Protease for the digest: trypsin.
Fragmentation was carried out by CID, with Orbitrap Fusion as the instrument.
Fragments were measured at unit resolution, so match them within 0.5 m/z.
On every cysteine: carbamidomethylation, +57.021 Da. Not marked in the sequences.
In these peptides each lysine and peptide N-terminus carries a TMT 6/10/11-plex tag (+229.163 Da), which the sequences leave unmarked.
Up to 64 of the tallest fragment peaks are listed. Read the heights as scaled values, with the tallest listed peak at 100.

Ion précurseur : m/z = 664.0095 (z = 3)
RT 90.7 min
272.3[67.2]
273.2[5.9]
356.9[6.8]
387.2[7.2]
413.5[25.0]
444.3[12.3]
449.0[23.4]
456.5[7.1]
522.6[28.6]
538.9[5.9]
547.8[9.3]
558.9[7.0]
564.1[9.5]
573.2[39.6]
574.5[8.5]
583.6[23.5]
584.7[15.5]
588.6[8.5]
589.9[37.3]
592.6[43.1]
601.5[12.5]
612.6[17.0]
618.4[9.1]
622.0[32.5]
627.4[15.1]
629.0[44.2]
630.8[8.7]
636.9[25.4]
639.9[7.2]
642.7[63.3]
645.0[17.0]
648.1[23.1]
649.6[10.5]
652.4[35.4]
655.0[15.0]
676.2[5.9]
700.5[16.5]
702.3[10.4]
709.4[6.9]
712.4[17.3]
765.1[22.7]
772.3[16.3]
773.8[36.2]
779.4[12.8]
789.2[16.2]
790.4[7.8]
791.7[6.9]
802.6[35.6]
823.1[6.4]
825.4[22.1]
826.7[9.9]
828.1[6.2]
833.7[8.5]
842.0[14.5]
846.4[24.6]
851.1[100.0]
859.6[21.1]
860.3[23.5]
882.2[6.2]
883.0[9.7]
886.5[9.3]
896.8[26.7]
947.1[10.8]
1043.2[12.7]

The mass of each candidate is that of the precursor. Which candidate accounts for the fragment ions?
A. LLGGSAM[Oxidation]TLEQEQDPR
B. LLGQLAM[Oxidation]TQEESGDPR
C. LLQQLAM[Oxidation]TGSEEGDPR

The answer is C. Matches among the b and y ions: 4 for A, 8 for B and 17 for C.

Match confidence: confident, 99%
Fragment ions: 272.3 y2; 356.9 b4 2+; 387.2 y3; 444.3 y4; 456.5 b2; 538.9 y10-H2O 2+; 547.8 y10 2+; 564.1 b8-H2O 2+; 573.2 y5 or b8 2+; 583.6 y11 2+; 592.6 b9-H2O 2+; 601.5 b9 2+; 639.9 y12 2+; 645.0 b10 2+; 700.5 b11-H2O 2+; 702.3 y6; 709.4 b11 2+; 712.4 b4; 765.1 b12-H2O 2+; 772.3 y7-NH3; 773.8 b12 2+; 802.6 b13 2+; 825.4 b5; 846.4 y8; 851.1 b14-H2O 2+; 860.3 b14 2+; 896.8 b6